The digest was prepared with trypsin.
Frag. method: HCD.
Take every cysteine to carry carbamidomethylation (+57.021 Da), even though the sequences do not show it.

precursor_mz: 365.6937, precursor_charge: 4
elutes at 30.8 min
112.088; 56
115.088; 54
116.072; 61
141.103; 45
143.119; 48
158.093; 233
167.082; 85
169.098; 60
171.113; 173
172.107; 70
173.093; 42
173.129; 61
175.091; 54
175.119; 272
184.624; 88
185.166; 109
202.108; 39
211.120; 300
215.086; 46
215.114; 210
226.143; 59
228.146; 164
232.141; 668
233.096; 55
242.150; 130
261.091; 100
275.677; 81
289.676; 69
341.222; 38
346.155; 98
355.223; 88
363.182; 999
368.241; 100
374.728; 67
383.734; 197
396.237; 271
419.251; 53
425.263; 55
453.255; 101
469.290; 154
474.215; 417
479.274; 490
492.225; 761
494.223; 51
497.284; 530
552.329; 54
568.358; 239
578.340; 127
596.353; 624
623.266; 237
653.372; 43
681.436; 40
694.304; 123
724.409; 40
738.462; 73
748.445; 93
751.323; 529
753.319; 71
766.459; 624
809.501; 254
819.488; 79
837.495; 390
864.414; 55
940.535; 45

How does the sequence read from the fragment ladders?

The precursor m/z of 365.6937 at charge 4+ translates to a neutral mass of 1458.746 Da.

Series: y; read from: C-terminus; start: water plus a proton (19.018):
y1 175.119: +156.101 = R
y2 232.141: +57.022 = G
y3 363.182: +131.041 = M
y4 492.225: +129.043 = E
y5 623.266: +131.041 = M
y6 694.304: +71.038 = A
y7 751.323: +57.019 = G
y8 864.414: +113.091 = L/I
How far from the last y ion to MH+? 595.34 = residues left unassigned

b series, N-terminal end first, starting from the mass of a proton (1.007):
b2 228.146: +227.139 = perhaps A + R, or L/I + N, or Q + V (order unknown)
b4 396.237: +168.091 = perhaps A + P (order unknown)
b5 497.284: +101.047 = T
b6 596.353: +99.069 = V
b8 766.459: +170.106 = perhaps A + V, or G + L/I (order unknown)
b9 837.495: +71.036 = A

Partial sequence: [gap 227.139][gap 168.091]TVLGAMEMGR. L is written for L/I.

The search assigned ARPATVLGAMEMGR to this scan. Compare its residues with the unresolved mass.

The gap of 227.139 is AR, calculated 227.138.
The gap of 168.091 is PA, calculated 168.090.
The peptide's calculated mass is 1458.744 Da.

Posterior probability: 99%
Explained peaks: 112.088 = imm. R-NH3; 141.103 = int. PA-CO; 143.119 = int. LG-CO; 158.093 = y1-NH3; 169.098 = int. PA; 171.113 = int. LG; 173.093 = int. AT; 175.119 = y1; 211.120 = b2-NH3; 215.114 = y2-NH3; 228.146 = b2; 232.141 = y2; 233.096 = int. ME-CO; 242.150 = int. LGA; 261.091 = int. ME; 289.676 = b6-H2O++; 341.222 = int. VLGA; 346.155 = y3-NH3; 355.223 = b7++; 363.182 = y3; 368.241 = a4; 374.728 = b8-H2O++; 383.734 = b8++; 396.237 = b4; 419.251 = b9++; 469.290 = a5; 474.215 = y4-H2O; 479.274 = b5-H2O; 492.225 = y4; 497.284 = b5; 568.358 = a6; 578.340 = b6-H2O; 596.353 = b6; 623.266 = y5; 694.304 = y6; 738.462 = a8; 748.445 = b8-H2O; 751.323 = y7; 766.459 = b8; 809.501 = a9; 819.488 = b9-H2O; 837.495 = b9; 864.414 = y8